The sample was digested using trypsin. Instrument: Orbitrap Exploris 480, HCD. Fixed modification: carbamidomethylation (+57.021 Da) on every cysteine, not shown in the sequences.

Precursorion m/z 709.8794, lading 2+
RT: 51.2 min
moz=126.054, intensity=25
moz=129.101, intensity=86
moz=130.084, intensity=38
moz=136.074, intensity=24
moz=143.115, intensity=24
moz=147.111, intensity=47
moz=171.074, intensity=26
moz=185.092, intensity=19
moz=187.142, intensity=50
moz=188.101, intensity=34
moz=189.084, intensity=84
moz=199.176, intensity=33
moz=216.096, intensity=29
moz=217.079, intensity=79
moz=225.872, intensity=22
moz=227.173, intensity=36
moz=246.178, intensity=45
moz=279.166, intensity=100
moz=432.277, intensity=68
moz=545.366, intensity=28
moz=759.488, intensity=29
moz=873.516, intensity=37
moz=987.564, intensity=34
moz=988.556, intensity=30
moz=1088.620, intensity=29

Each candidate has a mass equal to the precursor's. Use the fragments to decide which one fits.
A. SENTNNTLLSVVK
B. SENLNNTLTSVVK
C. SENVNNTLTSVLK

A, sequence SENTNNTLLSVVK.

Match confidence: secure
Labelled peaks: 129.101 -> y1-H2O; 130.084 -> y1-NH3; 147.111 -> y1; 188.101 -> NT-CO internal; 189.084 -> a2; 199.176 -> LL-CO internal; 216.096 -> NT internal; 217.079 -> b2; 227.173 -> LL internal; 246.178 -> y2; 432.277 -> y4; 545.366 -> y5; 759.488 -> y7; 987.564 -> y9; 1088.620 -> y10